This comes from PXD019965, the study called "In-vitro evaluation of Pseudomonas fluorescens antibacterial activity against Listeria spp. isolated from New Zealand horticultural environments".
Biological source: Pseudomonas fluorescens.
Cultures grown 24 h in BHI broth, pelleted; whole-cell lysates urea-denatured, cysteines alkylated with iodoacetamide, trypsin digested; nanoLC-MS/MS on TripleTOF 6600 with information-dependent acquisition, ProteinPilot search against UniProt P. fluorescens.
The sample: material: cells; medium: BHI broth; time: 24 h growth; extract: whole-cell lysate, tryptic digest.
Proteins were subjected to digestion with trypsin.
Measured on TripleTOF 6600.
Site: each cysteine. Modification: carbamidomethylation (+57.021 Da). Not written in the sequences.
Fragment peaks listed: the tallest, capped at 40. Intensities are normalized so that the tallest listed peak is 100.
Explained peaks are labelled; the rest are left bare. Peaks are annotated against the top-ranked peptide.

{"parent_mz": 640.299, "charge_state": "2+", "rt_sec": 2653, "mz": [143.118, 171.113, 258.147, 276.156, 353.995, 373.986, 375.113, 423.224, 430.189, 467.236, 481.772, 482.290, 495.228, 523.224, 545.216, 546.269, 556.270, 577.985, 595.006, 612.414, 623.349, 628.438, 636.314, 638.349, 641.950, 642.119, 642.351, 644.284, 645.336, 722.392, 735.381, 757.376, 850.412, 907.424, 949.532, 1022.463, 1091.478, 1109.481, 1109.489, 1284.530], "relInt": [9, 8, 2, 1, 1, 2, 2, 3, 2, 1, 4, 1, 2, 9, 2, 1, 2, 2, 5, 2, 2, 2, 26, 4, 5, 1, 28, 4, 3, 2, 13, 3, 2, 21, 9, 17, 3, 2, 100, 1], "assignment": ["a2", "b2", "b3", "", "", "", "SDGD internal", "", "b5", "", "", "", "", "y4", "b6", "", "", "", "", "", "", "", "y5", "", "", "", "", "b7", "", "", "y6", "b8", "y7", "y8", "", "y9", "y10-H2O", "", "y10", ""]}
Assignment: AVSDGDVLCTSR
Conf.: 0.99
Mods: only the fixed ones
Intensity explained: 71%
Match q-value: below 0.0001
Protein: Acyl-coenzyme A thioesterase PaaI (paaI, A0A5E6PX70)
Location: 84-95
Measured neutral mass: 1278.583 Da
Order not fixed by the main ion series: A1-V2, C9-R12